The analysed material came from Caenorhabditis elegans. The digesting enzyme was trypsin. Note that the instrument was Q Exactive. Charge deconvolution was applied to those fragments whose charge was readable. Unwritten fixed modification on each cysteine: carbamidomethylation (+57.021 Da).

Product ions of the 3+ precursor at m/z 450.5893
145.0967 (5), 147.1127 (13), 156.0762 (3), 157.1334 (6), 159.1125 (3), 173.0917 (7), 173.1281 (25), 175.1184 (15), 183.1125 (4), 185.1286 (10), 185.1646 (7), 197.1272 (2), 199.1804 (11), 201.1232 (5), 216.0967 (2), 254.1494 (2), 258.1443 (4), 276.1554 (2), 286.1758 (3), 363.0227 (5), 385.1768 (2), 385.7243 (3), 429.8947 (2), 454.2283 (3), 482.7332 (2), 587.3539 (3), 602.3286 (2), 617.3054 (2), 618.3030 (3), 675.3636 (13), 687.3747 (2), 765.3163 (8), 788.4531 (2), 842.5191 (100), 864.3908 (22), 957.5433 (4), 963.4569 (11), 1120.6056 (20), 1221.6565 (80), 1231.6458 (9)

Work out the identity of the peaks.
y1 (175.1184), y5 (587.3539), y7 (842.5191), y8 (957.5433), y9 (1120.6056), y10 (1221.6565), y10-H2O 2+ (602.3286), int. IA-CO (157.1334), int. IA (185.1286)

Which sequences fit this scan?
{"KTYDVREVIAR": "strong"}